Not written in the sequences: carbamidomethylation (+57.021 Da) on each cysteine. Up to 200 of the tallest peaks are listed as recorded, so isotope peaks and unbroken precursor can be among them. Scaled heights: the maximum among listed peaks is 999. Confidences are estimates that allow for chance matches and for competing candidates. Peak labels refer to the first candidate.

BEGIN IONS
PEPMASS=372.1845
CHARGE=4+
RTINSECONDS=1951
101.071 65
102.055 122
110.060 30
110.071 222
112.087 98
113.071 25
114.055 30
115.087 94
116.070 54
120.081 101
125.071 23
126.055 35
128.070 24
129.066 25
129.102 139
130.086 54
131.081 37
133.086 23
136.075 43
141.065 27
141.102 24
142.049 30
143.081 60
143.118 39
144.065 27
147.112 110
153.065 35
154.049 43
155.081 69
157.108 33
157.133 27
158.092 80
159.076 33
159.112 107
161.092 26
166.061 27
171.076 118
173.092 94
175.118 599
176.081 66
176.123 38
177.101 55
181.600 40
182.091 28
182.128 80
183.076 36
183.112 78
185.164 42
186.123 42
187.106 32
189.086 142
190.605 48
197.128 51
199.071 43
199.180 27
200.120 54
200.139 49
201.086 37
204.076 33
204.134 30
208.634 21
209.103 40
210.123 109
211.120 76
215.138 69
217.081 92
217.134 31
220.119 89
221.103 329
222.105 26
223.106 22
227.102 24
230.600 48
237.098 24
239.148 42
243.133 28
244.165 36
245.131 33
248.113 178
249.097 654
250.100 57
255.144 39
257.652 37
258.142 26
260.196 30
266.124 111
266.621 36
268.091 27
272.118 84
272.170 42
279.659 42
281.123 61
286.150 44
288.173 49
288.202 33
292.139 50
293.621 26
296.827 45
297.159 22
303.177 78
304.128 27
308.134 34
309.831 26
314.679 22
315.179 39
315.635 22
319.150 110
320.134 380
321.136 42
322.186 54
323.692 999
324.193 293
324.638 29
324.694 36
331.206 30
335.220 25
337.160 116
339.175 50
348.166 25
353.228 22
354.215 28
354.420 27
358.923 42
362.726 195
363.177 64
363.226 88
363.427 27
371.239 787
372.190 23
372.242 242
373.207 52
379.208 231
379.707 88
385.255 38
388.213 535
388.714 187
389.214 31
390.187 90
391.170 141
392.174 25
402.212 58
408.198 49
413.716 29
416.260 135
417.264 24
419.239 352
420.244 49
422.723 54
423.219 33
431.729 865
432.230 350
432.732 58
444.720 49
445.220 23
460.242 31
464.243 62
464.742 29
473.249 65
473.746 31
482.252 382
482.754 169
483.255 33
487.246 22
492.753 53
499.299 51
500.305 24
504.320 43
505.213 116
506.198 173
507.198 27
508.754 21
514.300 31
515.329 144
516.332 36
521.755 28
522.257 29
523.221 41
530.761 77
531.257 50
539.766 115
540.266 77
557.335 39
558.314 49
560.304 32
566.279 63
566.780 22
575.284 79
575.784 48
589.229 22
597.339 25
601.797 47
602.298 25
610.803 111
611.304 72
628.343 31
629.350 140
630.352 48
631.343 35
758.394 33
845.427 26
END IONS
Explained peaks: y5^2 = 323.692; y7^2 = 431.729; b2-NH3 = 249.097; y1 = 175.118; y6^2 = 388.213; y8^2 = 482.252; b3-NH3 = 320.134; y3 = 419.239; y7^2 M+1 = 432.230; y5^2 M+1 = 324.193; y6-H2O^2 = 379.208; imm. H = 110.071; y6^2 M+1 = 388.714; b2-H2O = 248.113; b5-NH3 = 506.198; y8^2 M+1 = 482.754; internal TS = 189.086; b4-NH3 = 391.170; y5-NH3 = 629.350; imm. E = 102.055; internal TS-H2O = 171.076; b3 = 337.160; b5-H2O = 505.213; y9^2 = 539.766; b2 = 266.124; y11^2 = 610.803; b3-H2O = 319.150; y3^2 = 210.123; imm. F = 120.081; imm. R-NH3 = 112.087; internal AA-CO = 115.087; internal EA-CO = 173.092; internal DT = 217.081; b4-H2O = 390.187; y6-H2O^2 M+1 = 379.707; y1-NH3 = 158.092; y10^2 = 575.284; y9-H2O^2 = 530.761; y9^2 M+1 = 540.266; y11^2 M+1 = 611.304; a1 = 101.071; y8-H2O^2 = 473.249; y10-H2O^2 = 566.279; internal AA = 143.081; y3-NH3 = 402.212; y7^2 M+2 = 432.732; b2-NH3 M+1 = 250.100; y7-H2O^2 = 422.723; y2 = 322.186; y4^2 = 288.173; y4-NH3 = 558.314; b4 = 408.198; y3 M+1 = 420.244; y10^2 M+1 = 575.784; y5-NH3 M+1 = 630.352; y11-H2O^2 = 601.797; internal DT-H2O = 199.071; y4-NH3^2 = 279.659; b3-NH3 M+1 = 321.136; b5 = 523.221; internal HA = 209.103; y5-NH3^2 = 315.179; y1 M+1 = 176.123; internal EA = 201.086; y5^2 M+2 = 324.694; internal EA-H2O = 183.076; y7-NH3^2 = 423.219; y6-NH3 = 758.394; y1-H2O = 157.108; y8^2 M+2 = 483.255; y6^2 M+2 = 389.214; b5-NH3 M+1 = 507.198; b6-NH3^2 = 304.128; internal TS-CO = 161.092; y7-NH3 = 845.427; b4-NH3 M+1 = 392.174; y11-H2O^2 M+1 = 602.298; y10-H2O^2 M+1 = 566.780
Peptide: QHAADTSEARPFR
Match confidence: 99%
PTMs: none; Calculated monoisotopic mass: 1484.7120 Da; Cleavages seen: 11 of 12; From protein: SPATS2-like protein (SPATS2L, Q9NUQ6); Precursor neutral mass: 1484.709 Da

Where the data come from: The analysed material came from Homo sapiens. Sample conditions: material: colorectal tissue, microdissected cells (FFPE); clinical group: cancer. The proteins were cleaved with trypsin. Fragmentation mode: HCD.